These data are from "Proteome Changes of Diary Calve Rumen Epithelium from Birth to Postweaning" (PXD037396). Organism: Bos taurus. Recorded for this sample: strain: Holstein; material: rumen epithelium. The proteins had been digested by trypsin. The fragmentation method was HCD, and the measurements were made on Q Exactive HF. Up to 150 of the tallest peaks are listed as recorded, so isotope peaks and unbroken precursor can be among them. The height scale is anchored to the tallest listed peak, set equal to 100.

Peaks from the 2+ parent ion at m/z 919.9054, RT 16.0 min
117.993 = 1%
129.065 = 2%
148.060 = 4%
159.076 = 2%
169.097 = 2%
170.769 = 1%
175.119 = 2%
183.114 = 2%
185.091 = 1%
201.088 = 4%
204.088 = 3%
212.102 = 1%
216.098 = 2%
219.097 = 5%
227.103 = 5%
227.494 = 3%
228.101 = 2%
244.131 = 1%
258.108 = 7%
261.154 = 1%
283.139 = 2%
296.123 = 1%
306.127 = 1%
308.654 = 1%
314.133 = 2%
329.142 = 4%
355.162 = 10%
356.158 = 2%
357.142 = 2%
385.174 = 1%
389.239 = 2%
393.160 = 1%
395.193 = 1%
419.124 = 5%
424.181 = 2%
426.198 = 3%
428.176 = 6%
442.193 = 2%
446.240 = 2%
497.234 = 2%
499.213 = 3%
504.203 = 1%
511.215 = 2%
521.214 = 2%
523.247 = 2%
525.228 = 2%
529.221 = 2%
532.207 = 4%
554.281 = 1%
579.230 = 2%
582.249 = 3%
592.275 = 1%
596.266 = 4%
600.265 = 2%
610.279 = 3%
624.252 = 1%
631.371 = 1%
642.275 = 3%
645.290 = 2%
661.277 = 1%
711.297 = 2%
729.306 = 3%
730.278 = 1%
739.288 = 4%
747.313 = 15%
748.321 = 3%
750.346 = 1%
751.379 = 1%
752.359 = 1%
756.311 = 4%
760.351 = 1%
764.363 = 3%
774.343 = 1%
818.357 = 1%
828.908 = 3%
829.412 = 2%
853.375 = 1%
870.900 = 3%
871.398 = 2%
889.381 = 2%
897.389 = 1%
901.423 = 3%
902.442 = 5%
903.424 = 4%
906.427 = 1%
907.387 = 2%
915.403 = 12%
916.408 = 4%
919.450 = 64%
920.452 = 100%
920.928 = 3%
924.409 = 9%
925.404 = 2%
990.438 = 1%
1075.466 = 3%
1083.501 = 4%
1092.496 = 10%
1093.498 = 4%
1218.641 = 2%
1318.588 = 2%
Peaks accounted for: 129.07 (b2+); 148.06 (y1+); 159.08 (int SA); 169.10 (int AP); 185.09 (int PS); 201.09 (y2-H2O+); 212.10 (int NP); 216.10 (int QS); 219.10 (y2+); 227.10 (int PE); 258.11 (b3+); 283.14 (int NPA); 296.12 (int PSE-H2O); 306.13 (y3+); 314.13 (int PSE); 329.14 (b4+); 355.16 (int PEQ); 385.17 (int EAPS); 393.16 (y4+); 395.19 (int PAPE); 426.20 (b5+); 428.18 (int PSEN); 442.19 (int PEQS); 504.20 (y5-NH3+); 521.21 (y5+); 523.25 (int PAPEQ); 525.23 (int PSENP); 529.22 (int PEQSS); 596.27 (int PSENPA); 600.27 (int PEQSSA); 610.28 (int PAPEQS); 624.25 (b7-H2O+); 642.28 (b7+); 729.31 (y7-H2O+); 730.28 (y7-NH3+); 739.29 (b8-NH3+); 747.31 (y7+); 748.32 (y7+ M+1); 756.31 (b8+); 818.36 (y8+); 853.38 (b9+); 897.39 (y9-H2O+); 907.39 (b10-NH3+); 915.40 (y9+); 916.41 (y9+ M+1); 924.41 (b10+); 1075.47 (b12-NH3+); 1083.50 (y11+); 1092.50 (b12+); 1093.50 (b12+ M+1); 1318.59 (b14+)
Peptide call: AGEAPSENPAPAPEQSSAE (confident)
Modifications: none | Error: -0.2 ppm | Cleavages seen: 15 of 18 | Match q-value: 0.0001 | Protein match: Y-box binding protein 3 (YBX3, A0A3Q1LIJ0) | Protein's organism: Bos taurus | Precursor neutral mass: 1837.796 Da | Order taken from the database: A1-G2, S6-E7, P13-E14